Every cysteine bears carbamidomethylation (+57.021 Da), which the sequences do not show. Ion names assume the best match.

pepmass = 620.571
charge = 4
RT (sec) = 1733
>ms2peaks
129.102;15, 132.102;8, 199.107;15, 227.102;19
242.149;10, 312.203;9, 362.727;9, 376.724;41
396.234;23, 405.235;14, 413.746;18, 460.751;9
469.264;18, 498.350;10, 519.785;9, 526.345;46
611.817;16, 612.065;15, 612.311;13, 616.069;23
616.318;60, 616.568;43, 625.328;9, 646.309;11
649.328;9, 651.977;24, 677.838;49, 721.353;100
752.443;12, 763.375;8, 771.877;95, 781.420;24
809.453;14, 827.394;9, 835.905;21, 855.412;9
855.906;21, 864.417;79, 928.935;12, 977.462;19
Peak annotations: internal PE-CO 199.107 | internal PE 227.102 | internal LQ 242.149 | b5++ 312.203 | b6++ 376.724 | b7-H2O++ 396.234 | b7++ 405.235 | b8-NH3++ 460.751 | b8++ 469.264 | a4 498.350 | b9++ 519.785 | b4 526.345 | precursor-H2O++++ 616.069 | precursor-NH3++++ 616.318 | precursor-NH3++++ isotope 616.568 | y5 625.328 | y12++ 649.328 | y19+++ 651.977 | y13++ 677.838 | y14++ 721.353 | b6 752.443 | y15++ 771.877 | y7 781.420 | b7 809.453 | y16-NH3++ 827.394 | y16++ 835.905 | y17-H2O++ 855.412 | y17-NH3++ 855.906 | y17++ 864.417 | y18++ 928.935 | y19++ 977.462
Proposed peptide: RKLQPEGQTSGSSRADGVSVRTY
Confidence: 90%
Next best: none
Modified residues: none
Chemical formula: C102H171N35O37
Intensity explained: 88%
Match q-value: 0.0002
Protein match: Liprin-alpha-3 (PPFIA3, O75145)
Organism: Homo sapiens

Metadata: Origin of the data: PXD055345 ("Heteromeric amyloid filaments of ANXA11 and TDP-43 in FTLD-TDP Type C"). The sample was obtained from Homo sapiens. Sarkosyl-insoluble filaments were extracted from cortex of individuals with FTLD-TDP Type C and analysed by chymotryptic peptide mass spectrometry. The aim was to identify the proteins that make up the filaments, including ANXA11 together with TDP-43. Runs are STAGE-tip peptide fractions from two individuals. Digest: chymotrypsin. Note that the data were acquired on Q Exactive Plus with HCD fragmentation.